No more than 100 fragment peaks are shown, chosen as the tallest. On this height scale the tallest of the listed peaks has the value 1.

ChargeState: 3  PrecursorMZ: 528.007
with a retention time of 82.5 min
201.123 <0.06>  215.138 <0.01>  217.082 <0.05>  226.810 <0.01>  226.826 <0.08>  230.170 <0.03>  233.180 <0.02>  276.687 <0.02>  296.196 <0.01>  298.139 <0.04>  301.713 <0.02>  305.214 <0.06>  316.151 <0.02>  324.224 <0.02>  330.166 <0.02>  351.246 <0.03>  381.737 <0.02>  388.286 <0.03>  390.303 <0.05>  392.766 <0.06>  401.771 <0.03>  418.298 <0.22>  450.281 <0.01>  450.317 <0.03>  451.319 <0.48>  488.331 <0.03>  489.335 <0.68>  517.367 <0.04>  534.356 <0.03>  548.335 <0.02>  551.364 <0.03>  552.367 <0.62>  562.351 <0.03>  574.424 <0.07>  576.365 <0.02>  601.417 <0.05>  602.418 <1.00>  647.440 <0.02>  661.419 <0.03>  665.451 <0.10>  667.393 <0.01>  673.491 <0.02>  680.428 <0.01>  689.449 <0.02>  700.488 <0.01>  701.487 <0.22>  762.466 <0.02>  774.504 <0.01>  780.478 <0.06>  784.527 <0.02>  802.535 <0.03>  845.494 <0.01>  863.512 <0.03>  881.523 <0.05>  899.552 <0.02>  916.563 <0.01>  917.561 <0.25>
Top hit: (tmtpro)-IAIVTDLTK(tmtpro), 99%
Formula: C60[13C]14H130N12[15N]4O20 | Backbone bonds with an ion: 8 of 8 | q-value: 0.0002 | Source protein: Universal stress protein (Bd3193, Q6MIG5) | Location: 163-171 | Order taken from the database: none
Matched peaks: 451.319 = y1, 552.367 = y2, 276.687 = y2++, 665.451 = y3, 780.478 = y4, 881.523 = y5, 418.298 = b1, 489.335 = b2, 602.418 = b3, 701.487 = b4, 802.535 = b5, 917.561 = b6, 534.356 = y2-H2O, 647.440 = y3-H2O, 324.224 = y3-H2O++, 762.466 = y4-H2O, 381.737 = y4-H2O++, 863.512 = y5-H2O, 784.527 = b5-H2O, 899.552 = b6-H2O, 390.303 = a1, 574.424 = a3, 673.491 = a4, 201.123 = VT internal, 215.138 = LT internal, 217.082 = TD internal, 298.139 = VTD-H2O internal, 316.151 = VTD internal, 330.166 = TDL internal, 305.214 = intact tag

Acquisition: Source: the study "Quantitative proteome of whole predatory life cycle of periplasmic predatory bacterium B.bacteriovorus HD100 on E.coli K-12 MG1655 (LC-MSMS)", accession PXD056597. The sample under study is from Bdellovibrio bacteriovorus HD100. The sample: strain: HD100 and K-12 MG1655; material: cell pellet; genotype: wild type; medium: Ca/HEPES buffer. enzyme=trypsin. Tandem mass spectra were obtained on Orbitrap Fusion Lumos.